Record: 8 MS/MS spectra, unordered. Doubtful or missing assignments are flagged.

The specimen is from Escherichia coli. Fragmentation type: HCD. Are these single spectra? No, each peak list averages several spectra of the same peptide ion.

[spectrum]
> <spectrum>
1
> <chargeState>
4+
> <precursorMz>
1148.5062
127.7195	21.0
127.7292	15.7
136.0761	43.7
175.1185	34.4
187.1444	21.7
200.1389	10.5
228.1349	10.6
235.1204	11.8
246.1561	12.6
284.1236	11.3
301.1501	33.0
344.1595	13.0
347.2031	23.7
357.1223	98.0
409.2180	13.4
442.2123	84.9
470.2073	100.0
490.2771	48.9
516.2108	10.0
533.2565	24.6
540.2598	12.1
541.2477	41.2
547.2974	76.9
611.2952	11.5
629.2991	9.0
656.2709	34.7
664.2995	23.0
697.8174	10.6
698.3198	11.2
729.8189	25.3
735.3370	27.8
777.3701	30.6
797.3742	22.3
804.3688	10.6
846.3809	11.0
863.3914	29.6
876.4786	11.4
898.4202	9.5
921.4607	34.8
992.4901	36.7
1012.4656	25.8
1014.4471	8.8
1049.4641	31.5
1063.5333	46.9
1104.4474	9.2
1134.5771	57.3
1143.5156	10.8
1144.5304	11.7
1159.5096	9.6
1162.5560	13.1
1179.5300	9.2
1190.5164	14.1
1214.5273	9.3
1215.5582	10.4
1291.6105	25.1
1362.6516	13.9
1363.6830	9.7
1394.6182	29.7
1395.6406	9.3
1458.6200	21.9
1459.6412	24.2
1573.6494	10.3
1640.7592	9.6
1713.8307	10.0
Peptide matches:
- TIPHLWQIC[Carbamidomethyl]EDMTEVC[Carbamidomethyl]PDATMLNYVN[Deamidated]PM[Oxidation]AMNTWAMYAR	50%
- TIPHLWQIC[Carbamidomethyl]EDMTEVC[Carbamidomethyl]PDATMLNYVN[Deamidated]PMAM[Oxidation]NTWAMYAR	25%
- TIPHLWQIC[Carbamidomethyl]EDMTEVC[Carbamidomethyl]PDATMLN[Deamidated]YVNPM[Oxidation]AMNTWAMYAR	10%
Same sequence; the site is what is uncertain.
Organism: Escherichia coli
Peak labels for the first candidate: 136.0761 = Imm-Y; 175.1185 = y1; 187.1444 = a2; 246.1561 = y2; 284.1236 = int(PDA); 409.2180 = y3; 516.2108 = int(PDATM); 540.2598 = y4; 611.2952 = y5; 629.2991 = int(PDATML); 697.8174 = y12-CH4SO²⁺; 698.3198 = y12-CH4SO²⁺ isotope; 729.8189 = y12²⁺; 797.3742 = y6; 804.3688 = b13-H2O²⁺; 876.4786 = b7; 898.4202 = y7; 1012.4656 = y8; 1143.5156 = y9; 1144.5304 = y9 isotope; 1190.5164 = b20-H2O²⁺; 1214.5273 = y10; 1394.6182 = y12-CH4SO; 1395.6406 = y12-CH4SO isotope; 1458.6200 = y12; 1459.6412 = y36³⁺; 1573.6494 = y13

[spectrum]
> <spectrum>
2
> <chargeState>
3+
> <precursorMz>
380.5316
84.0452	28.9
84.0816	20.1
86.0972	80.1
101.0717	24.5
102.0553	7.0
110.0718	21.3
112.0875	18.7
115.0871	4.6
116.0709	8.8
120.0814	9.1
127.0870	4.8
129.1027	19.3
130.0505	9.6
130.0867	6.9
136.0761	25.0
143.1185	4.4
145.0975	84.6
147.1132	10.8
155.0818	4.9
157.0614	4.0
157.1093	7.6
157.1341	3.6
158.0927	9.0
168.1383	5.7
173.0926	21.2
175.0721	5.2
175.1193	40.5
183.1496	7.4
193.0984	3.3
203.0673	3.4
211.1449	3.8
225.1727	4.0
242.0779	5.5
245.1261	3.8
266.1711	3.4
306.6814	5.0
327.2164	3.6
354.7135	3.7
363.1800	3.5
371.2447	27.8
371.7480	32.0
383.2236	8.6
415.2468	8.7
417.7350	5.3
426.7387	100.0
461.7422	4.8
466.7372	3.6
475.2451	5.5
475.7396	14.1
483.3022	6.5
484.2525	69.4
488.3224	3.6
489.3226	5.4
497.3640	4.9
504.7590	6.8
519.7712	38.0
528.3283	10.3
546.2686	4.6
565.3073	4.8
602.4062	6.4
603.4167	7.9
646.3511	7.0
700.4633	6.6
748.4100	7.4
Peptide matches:
- TAN[Deamidated]SGYLTRR	99%
Calculated mass: 1138.5731 Da
Organism: Escherichia coli
Peak labels: 86.0972 = Imm-L/I; 112.0875 = Imm-R-NH3; 136.0761 = Imm-Y; 145.0975 = a2; 155.0818 = b2-H2O; 157.1093 = y1-H2O; 158.0927 = y1-NH3; 173.0926 = b2; 175.0721 = int(N[Deamidated]S-CO); 175.1193 = y1; 203.0673 = int(N[Deamidated]S); 354.7135 = y5²⁺; 371.2447 = int(LTR); 383.2236 = y6²⁺; 415.2468 = y3-NH3; 417.7350 = y7-H2O²⁺; 426.7387 = y7²⁺; 475.2451 = y8-H2O²⁺; 475.7396 = y8-NH3²⁺; 484.2525 = y8²⁺; 519.7712 = y9²⁺; 528.3283 = y4-NH3; 748.4100 = y6-NH3

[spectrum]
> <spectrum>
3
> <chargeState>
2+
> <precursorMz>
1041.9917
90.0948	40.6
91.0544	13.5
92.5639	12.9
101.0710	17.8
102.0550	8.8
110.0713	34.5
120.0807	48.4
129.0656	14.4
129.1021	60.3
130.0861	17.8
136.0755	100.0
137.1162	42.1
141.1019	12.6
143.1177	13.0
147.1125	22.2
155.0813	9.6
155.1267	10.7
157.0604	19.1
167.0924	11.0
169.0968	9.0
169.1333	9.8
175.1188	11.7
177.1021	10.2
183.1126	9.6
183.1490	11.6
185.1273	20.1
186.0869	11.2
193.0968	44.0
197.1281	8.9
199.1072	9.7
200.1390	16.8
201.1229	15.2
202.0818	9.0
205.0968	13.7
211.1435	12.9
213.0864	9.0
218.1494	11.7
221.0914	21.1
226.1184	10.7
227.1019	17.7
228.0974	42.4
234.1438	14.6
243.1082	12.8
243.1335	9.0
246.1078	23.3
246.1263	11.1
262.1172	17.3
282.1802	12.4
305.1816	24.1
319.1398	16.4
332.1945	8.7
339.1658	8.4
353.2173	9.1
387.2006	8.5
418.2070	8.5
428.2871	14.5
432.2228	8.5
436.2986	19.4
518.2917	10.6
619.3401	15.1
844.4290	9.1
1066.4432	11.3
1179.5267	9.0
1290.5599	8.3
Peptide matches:
- SSAVGFNIQLNDCDTNVASK	90%
Calculated mass: 2081.9688 Da
Organism: Escherichia coli
Peak labels: 101.0710 = Imm-Q; 120.0807 = Imm-F; 129.1021 = y1-H2O; 130.0861 = y1-NH3; 147.1125 = y1; 157.0604 = b2-H2O; 228.0974 = b3-H2O; 234.1438 = y2; 246.1078 = b3; 305.1816 = y3; 319.1398 = int(GFN); 418.2070 = int(VGFN); 432.2228 = int(GFNI); 518.2917 = y5; 619.3401 = y6; 1066.4432 = y10; 1179.5267 = y11; 1290.5599 = y12-NH3

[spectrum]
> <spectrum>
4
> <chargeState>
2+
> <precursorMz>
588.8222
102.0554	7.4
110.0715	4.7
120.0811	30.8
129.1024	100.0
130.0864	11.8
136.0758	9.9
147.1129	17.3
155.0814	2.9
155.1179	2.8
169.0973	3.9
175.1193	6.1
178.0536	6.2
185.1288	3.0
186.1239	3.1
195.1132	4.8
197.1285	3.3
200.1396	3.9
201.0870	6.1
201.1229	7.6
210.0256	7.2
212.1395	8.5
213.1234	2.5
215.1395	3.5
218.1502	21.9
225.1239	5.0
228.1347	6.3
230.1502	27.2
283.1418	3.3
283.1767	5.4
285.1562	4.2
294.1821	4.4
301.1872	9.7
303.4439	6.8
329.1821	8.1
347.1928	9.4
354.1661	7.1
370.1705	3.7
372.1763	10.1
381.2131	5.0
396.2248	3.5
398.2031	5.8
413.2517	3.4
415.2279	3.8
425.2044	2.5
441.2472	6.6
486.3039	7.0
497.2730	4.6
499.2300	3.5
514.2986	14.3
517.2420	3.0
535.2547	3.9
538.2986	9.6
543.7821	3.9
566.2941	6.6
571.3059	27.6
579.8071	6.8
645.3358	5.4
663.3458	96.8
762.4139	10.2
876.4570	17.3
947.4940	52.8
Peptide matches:
- TKANVPGGASFK	99%
Calculated mass: 1175.6299 Da
Peak labels: 120.0811 = Imm-F; 129.1024 = y1-H2O; 130.0864 = y1-NH3; 147.1129 = y1; 155.0814 = int(PG); 197.1285 = int(VP); 200.1396 = int(KA); 212.1395 = b2-H2O; 213.1234 = b2-NH3; 230.1502 = b2; 283.1418 = int(PGGA); 283.1767 = b3-H2O; 285.1562 = int(ANV); 294.1821 = y2; 301.1872 = b3; 370.1705 = int(PGGAS); 381.2131 = y3; 398.2031 = b4-NH3; 413.2517 = int(KANV); 415.2279 = b4; 486.3039 = a5; 497.2730 = b5-NH3; 514.2986 = b5; 517.2420 = int(PGGASF); 538.2986 = y11²⁺; 566.2941 = y6; 645.3358 = y7-H2O; 663.3458 = y7; 762.4139 = y8; 876.4570 = y9; 947.4940 = y10

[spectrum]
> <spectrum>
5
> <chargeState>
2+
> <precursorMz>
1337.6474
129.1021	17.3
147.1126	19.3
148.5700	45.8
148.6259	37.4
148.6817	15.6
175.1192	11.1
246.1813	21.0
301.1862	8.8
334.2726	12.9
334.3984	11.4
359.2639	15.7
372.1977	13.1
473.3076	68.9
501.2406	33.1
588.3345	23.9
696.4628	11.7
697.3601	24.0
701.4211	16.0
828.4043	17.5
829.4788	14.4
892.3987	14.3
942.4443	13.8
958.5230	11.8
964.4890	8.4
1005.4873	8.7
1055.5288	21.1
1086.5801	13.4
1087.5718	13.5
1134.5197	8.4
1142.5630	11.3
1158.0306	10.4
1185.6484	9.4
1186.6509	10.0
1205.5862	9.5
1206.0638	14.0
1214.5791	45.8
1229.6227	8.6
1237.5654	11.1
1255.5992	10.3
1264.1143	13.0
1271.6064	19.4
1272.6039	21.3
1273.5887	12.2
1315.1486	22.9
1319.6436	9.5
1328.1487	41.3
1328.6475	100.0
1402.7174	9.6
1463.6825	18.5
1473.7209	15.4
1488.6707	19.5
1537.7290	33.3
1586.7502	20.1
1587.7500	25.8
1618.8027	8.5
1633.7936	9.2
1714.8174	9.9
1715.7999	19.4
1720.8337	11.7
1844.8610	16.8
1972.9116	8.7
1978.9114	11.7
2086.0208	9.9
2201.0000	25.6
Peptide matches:
- TNREPVMN[Deamidated]LSESEVQ[Deamidated]EQLDNLVK	55%
- TNREPVMN[Deamidated]LSESEVQEQ[Deamidated]LDNLVK	30%
- TNREPVMN[Deamidated]LSESEVQEQLDN[Deamidated]LVK	10%
Same sequence; the site is what is uncertain.
Organism: Escherichia coli
Peak labels for the first candidate: 129.1021 = y1-H2O; 147.1126 = y1; 246.1813 = y2; 359.2639 = y3; 372.1977 = b3; 473.3076 = y4; 501.2406 = b4; 588.3345 = y5; 697.3601 = b6; 701.4211 = y6; 828.4043 = b7; 829.4788 = y7; 958.5230 = y8; 1087.5718 = y9; 1186.6509 = y10; 1206.0638 = b21-H2O²⁺; 1272.6039 = b11; 1273.5887 = b11 isotope; 1328.6475 = parent-H2O²⁺; 1402.7174 = y12; 1488.6707 = b13; 1587.7500 = b14; 1618.8027 = y14; 1714.8174 = y15-NH3; 1715.7999 = y15-NH3 isotope

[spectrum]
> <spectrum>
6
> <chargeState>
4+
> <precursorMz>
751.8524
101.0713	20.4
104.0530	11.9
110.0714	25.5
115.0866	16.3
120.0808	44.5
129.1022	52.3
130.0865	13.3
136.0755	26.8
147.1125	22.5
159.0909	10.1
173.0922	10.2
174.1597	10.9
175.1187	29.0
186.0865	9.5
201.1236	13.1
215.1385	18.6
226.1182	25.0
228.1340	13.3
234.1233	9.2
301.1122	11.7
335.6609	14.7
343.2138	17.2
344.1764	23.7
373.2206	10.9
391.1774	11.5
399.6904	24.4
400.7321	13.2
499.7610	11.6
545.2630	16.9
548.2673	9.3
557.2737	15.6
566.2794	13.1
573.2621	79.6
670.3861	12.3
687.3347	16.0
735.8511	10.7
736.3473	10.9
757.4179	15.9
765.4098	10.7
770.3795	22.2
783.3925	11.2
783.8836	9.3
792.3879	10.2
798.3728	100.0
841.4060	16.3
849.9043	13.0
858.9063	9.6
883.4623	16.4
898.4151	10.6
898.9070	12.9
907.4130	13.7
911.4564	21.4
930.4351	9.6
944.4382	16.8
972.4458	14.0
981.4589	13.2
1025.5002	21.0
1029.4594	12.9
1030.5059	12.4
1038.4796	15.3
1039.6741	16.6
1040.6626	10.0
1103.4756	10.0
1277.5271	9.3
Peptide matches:
- TERGEPQIN[Deamidated]FDDIELDDTDDRRPTR	90%
Calculated mass: 3003.3806 Da
Organism: Escherichia coli
Peak labels: 101.0713 = Imm-Q; 120.0808 = Imm-F; 175.1187 = y1; 226.1182 = int(PQ); 335.6609 = b6²⁺; 343.2138 = y5²⁺; 373.2206 = y3; 391.1774 = b7-NH3²⁺; 399.6904 = b7²⁺; 400.7321 = y6²⁺; 499.7610 = y8-H2O²⁺; 545.2630 = a5; 557.2737 = y9-H2O²⁺; 566.2794 = y9²⁺; 573.2621 = b5; 735.8511 = y12-H2O²⁺; 736.3473 = y18³⁺; 770.3795 = a7; 792.3879 = y13-H2O²⁺; 798.3728 = b7; 849.9043 = y14-H2O²⁺; 858.9063 = y14²⁺; 883.4623 = a8; 907.4130 = y15-H2O²⁺; 911.4564 = b8

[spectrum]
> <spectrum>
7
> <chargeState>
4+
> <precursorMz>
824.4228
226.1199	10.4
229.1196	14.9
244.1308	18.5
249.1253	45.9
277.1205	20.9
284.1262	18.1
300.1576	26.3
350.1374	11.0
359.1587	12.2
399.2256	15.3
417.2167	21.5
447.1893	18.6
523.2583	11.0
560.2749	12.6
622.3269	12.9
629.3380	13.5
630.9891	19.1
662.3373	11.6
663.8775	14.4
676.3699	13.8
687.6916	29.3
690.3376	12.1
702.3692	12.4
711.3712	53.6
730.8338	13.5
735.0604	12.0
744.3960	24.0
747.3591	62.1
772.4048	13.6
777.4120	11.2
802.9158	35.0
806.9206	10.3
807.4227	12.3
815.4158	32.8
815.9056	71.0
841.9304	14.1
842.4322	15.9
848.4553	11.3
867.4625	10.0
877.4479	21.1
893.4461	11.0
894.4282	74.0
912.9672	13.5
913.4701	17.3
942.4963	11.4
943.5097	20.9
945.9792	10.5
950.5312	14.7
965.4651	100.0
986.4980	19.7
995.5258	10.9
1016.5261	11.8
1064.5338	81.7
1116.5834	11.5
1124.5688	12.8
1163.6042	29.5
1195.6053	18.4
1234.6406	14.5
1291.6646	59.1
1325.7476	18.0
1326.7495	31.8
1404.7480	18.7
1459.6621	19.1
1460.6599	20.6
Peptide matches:
- TFADKLATFEAKFPDAHLGAVVAFGNNTWR	99%
Calculated mass: 3293.6622 Da
Organism: Escherichia coli
Peak labels: 244.1308 = int(DK); 249.1253 = b2; 277.1205 = int(FE); 284.1262 = int(PDA); 630.9891 = b17³⁺; 676.3699 = b6; 687.6916 = b19³⁺; 690.3376 = y5; 711.3712 = b20³⁺; 744.3960 = b21³⁺; 747.3591 = y6; 777.4120 = b22³⁺; 806.9206 = y15²⁺; 807.4227 = y15²⁺ isotope; 841.9304 = b15²⁺; 842.4322 = b15²⁺ isotope; 848.4553 = b8; 877.4479 = b16²⁺; 894.4282 = y7; 912.9672 = y17²⁺; 913.4701 = y17²⁺ isotope; 945.9792 = b17²⁺; 965.4651 = y8; 986.4980 = y18²⁺; 995.5258 = b9; 1064.5338 = y9; 1124.5688 = b10; 1163.6042 = y10; 1195.6053 = b11; 1234.6406 = y11; 1291.6646 = y12; 1404.7480 = y13

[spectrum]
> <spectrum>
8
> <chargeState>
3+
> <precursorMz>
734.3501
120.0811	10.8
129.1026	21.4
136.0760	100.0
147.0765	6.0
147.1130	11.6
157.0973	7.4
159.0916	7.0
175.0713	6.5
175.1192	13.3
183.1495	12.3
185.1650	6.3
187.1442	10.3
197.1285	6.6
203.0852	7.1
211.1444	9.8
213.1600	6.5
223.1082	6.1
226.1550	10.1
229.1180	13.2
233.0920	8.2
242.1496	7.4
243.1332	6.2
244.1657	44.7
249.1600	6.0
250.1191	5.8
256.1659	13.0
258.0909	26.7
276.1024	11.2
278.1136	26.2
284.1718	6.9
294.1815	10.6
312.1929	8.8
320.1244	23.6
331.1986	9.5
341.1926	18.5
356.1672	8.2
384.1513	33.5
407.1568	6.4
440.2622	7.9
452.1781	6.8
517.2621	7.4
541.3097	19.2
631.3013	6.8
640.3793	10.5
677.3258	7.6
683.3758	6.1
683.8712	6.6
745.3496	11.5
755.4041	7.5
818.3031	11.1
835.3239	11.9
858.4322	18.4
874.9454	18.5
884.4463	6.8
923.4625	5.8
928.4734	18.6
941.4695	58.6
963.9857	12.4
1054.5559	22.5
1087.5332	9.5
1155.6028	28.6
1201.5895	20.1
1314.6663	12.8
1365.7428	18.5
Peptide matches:
- SSYN[Deamidated]PDGNPLTIGEDVTVGHK	70%
- SSYNPDGN[Deamidated]PLTIGEDVTVGHK	30%
Same sequence; the site is what is uncertain.
Organism: Escherichia coli
Peak labels for the first candidate: 129.1026 = y1-H2O; 136.0760 = Imm-Y; 147.0765 = a2; 147.1130 = y1; 157.0973 = int(VG); 175.0713 = b2; 183.1495 = int(PL-CO); 211.1444 = int(PL); 284.1718 = y2; 294.1815 = int(PLT-H2O); 312.1929 = int(PLT); 320.1244 = b3-H2O; 341.1926 = y3; 384.1513 = int(PDGN); 440.2622 = y4; 541.3097 = y5; 640.3793 = y6; 683.3758 = y13²⁺; 683.8712 = y13²⁺ isotope; 755.4041 = y7; 818.3031 = b8-H2O; 874.9454 = y17²⁺; 884.4463 = y8; 923.4625 = y9-H2O; 941.4695 = y9; 1054.5559 = y10; 1155.6028 = y11; 1365.7428 = y13